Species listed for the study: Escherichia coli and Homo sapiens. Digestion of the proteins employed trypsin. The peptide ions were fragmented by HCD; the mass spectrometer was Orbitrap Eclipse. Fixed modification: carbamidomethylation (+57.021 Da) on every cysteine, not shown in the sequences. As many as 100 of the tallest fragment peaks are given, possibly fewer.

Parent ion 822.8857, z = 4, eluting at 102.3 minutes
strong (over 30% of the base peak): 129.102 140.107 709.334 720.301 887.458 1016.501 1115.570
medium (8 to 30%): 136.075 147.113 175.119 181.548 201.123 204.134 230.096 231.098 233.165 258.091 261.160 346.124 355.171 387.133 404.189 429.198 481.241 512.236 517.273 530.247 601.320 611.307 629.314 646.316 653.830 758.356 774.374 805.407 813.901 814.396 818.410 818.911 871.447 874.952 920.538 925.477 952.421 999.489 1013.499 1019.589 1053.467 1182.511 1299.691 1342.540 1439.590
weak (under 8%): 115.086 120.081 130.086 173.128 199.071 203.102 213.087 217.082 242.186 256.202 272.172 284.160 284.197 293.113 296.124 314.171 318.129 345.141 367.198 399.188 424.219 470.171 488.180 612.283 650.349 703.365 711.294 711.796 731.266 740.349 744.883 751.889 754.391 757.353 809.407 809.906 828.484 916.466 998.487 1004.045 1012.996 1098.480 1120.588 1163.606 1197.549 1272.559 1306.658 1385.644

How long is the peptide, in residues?
A total of 29 residues.

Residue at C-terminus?
Lysine, written K.

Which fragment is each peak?
ion	m/z
y1 +K	147.113
y2 +G	204.134
y3 +Y	367.198
y4 +G	424.219
y5 +G	481.241
y6 +M	612.283
y7 +P	709.334
y7²⁺	355.171
y9 +EN	952.421
y10 +T	1053.467
y11 +E	1182.511
y12 +C	1342.540
y13 +P	1439.590
y13²⁺	720.301
b2 +IK	242.186
b7	828.484
b9 +YE	1120.588
b11 +GE	1306.658
b11²⁺	653.830
b12²⁺ +V	703.365
b14²⁺ +TE	818.410
b15²⁺ +L	874.952
b16²⁺ +T	925.477
y1-H2O	129.102
y1-NH3	130.086
y13-H2O²⁺	711.294
b13-H2O²⁺	744.883
b14-H2O²⁺	809.407
b16-H2O²⁺	916.466
int(TEN)	345.141
int(PCE)	387.133
int(TPCE)	488.180
int(PCETEN)	731.266
immonium Y	136.075
y13-H2O²⁺ 13C	711.796
b14-H2O²⁺ 13C	809.906
b14²⁺ 13C	818.911

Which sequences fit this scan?
* IKETKEVYEGEVTELTPCETENPMGGYGK	99%

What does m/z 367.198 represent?
The annotation at m/z 367.198 is y3, which stands for the last 3 residues (YGK), charge 1+.

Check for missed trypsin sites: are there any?
Cleavage did not occur after K2 and K5; the total is 2.

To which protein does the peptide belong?
RuvB-like 1 (RUVBL1, Q9Y265, Homo sapiens), residues 124 to 152.